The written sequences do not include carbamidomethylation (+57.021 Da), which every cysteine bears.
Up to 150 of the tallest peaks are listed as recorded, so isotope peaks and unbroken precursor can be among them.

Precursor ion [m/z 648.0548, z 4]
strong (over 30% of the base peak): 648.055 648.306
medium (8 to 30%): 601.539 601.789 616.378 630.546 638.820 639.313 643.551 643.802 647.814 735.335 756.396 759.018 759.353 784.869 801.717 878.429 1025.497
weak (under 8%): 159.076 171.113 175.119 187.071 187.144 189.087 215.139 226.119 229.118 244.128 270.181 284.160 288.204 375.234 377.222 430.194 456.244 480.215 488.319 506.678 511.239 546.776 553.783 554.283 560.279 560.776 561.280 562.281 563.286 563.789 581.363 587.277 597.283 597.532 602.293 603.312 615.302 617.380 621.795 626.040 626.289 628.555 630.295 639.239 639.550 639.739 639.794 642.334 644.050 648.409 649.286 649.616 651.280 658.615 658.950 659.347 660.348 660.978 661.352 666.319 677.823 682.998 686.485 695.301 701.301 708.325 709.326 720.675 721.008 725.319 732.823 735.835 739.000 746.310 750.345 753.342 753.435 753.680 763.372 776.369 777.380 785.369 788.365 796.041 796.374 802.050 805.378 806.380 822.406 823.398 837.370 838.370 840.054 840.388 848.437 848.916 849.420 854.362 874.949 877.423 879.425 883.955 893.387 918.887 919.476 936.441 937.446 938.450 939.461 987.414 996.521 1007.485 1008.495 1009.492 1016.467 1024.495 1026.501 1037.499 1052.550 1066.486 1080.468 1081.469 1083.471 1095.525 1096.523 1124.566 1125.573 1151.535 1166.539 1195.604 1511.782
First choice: ADKDYH[+15.9949]FKVDNDENEHQLSLR - 0.70; alternatively another sequence or form - 0.30
Neutral mass: 2588.190 Da
Marked peaks: 159.076 (a2); 175.119 (y1); 187.071 (b2); 288.204 (y2); 375.234 (y3); 377.222 (y6²⁺); 430.194 (b4); 488.319 (y4); 511.239 (b8²⁺); 554.283 (y9-H2O²⁺); 563.286 (y9²⁺); 563.789 (y9²⁺+i); 601.539 (y19⁴⁺); 601.789 (y19⁴⁺+i); 615.302 (y15³⁺); 616.378 (y5); 617.380 (y5+i); 630.295 (y20⁴⁺); 630.546 (y20⁴⁺+i); 643.551 (precursor-H2O⁴⁺); 643.802 (precursor-NH3⁴⁺); 644.050 (precursor-NH3⁴⁺+i); 648.055 (precursor⁴⁺); 648.306 (precursor⁴⁺+i); 658.615 (b16³⁺); 658.950 (b16³⁺+i); 666.319 (y16³⁺); 677.823 (y11²⁺); 701.301 (b17³⁺); 720.675 (y17³⁺); 721.008 (y17³⁺+i); 732.823 (b12²⁺); 735.335 (y12²⁺); 735.835 (y12²⁺+i); 739.000 (b18³⁺); 746.310 (b6); 753.435 (y6); 759.018 (y18³⁺); 759.353 (y18³⁺+i); 784.869 (y13²⁺); 785.369 (y13²⁺+i); 801.717 (y19³⁺); 802.050 (y19³⁺+i); 840.054 (y20³⁺); 840.388 (y20³⁺+i); 848.916 (y14²⁺); 849.420 (y14²⁺+i); 854.362 (b14²⁺); 893.387 (b7); 918.887 (b15²⁺); 987.414 (b16²⁺); 996.521 (y8)

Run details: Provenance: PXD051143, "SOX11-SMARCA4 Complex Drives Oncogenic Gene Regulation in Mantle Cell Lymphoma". Material from Homo sapiens was analysed. Recorded for this sample: strain: JVM2; material: nuclear protein extract; genotype: BioID2 only (control); treatment: doxycycline 0.1 ug/mL and biotin 50 uM; time: 24 h; extract: streptavidin pull-down of biotinylated proteins. Enzyme: trypsin. Acquired on Orbitrap Fusion Lumos with HCD.